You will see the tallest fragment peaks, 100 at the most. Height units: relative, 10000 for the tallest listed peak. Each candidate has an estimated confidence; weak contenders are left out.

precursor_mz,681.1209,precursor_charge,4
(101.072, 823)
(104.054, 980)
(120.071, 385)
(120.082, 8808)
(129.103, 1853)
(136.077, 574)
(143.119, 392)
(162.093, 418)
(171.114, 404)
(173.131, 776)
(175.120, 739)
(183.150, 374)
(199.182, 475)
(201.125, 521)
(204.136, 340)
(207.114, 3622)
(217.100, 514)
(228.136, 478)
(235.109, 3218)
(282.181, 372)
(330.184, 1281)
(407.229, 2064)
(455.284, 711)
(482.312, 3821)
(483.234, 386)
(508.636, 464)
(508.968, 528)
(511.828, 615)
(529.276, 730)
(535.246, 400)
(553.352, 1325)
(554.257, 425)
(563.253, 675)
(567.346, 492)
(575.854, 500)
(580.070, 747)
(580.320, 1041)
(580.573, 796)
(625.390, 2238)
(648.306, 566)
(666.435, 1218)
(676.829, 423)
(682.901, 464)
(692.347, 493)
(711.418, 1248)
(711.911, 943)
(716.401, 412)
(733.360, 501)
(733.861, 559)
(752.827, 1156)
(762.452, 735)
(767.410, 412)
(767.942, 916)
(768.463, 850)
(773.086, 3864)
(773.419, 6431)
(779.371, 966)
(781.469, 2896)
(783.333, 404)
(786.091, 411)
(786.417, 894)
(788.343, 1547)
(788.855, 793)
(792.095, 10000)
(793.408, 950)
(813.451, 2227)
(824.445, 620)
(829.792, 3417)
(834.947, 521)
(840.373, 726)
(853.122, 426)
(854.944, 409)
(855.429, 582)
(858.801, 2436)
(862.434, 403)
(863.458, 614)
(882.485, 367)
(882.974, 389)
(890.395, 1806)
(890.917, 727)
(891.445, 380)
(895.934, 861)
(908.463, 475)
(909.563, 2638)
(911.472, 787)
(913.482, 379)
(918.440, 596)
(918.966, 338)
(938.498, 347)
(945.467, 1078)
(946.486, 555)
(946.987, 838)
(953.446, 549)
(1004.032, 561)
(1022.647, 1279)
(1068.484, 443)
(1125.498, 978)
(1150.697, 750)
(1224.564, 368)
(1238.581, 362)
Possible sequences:
1. FSIGPGRDQGGDLGDVQIKDLAPPLR [0.99]
Modified residues: none | Elemental formula: C119H193N35O38 | Share of listed intensity explained: 60% | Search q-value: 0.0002 | Protein match: Peptidylprolyl isomerase (C3Y92_09950, A0A4P6I182) | Precursor neutral mass: 2720.454 Da | Residues whose order the peaks leave open: P5-R7, D8-Q9, G10-L13, P23-L25
Peaks accounted for: 175.12 is y(1) +R, 482.31 is y(4) +PPL, 553.35 is y(5) +A, 666.44 is y(6) +L, 781.47 is y(7) +D, 909.56 is y(8) +K, 455.28 is y(8)^2, 1022.65 is y(9) +I, 511.83 is y(9)^2, 1150.70 is y(10) +Q, 575.85 is y(10)^2, 625.39 is y(11)^2 +V, 682.90 is y(12)^2 +D, 711.42 is y(13)^2 +G, 882.49 is y(17)^2, 1004.03 is y(19)^2 +DQ, 773.09 is y(22)^3 +PGR, 792.10 is y(23)^3 +G, 829.79 is y(24)^3 +I, 858.80 is y(25)^3 +S, 235.11 is b(2) +FS, 567.35 is y(10)-17^2, 217.10 is b(2)-18, 330.18 is b(3)-18, 207.11 is a(2), 143.12 is IG-28 internal, 171.11 is IG internal, 173.13 is SI-28 internal, 201.13 is SI internal, 228.14 is VQ internal, 282.18 is LAP internal, 101.07 is immonium Q, 120.08 is immonium F, 773.42 is y(22)^3 13C

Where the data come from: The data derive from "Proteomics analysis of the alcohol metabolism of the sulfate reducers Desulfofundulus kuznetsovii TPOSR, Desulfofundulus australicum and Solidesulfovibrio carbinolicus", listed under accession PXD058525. Experimental condition: material: cells; genotype: wild type; treatment: electron donor: ethanol; dose: 20 mM; medium: sulfate basal medium with cobalt and vitamin B12; time: mid-exponential phase. Proteins were digested with trypsin. Recorded with HCD fragmentation (instrument: Orbitrap Exploris 480).